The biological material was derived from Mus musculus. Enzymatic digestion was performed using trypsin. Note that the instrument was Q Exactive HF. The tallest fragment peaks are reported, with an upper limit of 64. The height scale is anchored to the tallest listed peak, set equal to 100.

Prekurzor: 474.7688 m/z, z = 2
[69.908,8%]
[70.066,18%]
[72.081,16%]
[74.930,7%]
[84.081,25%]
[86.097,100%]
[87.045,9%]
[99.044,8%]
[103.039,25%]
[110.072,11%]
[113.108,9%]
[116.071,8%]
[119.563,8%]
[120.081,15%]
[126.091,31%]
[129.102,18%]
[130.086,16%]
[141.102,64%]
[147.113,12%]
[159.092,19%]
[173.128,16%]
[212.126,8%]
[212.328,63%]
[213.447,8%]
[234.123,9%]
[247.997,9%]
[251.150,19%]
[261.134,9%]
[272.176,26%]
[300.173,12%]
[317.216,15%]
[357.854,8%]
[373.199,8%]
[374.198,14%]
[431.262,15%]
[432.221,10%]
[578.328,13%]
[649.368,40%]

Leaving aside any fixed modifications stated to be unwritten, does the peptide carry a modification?
Yes. Mods: acetylation on K6.

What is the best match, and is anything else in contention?
1. IWAFNK[Acetyl]K - firm

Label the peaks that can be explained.
86.097 (imm L/I); 649.368 (y5+); 126.091 (imm K(ac)-NH3); 272.176 (a2+); 84.081 (imm K-NH3); 159.092 (imm W); 129.102 (y1-H2O+); 130.086 (y1-NH3+); 317.216 (y2+); 431.262 (y3+); 120.081 (imm F); 578.328 (y4+); 300.173 (b2+); 147.113 (y1+); 432.221 (internal FNK[Acetyl])

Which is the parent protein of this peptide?
Bifunctional glutamate/proline--tRNA ligase (Eprs1, Q8CGC7), residues 492 to 498.

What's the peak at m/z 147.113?
The ion y1+ gives the peak at m/z 147.113; it corresponds to the last residue (K), charge 1+.

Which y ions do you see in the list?
y1, y2, y3, y4 and y5.

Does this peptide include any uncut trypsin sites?
No.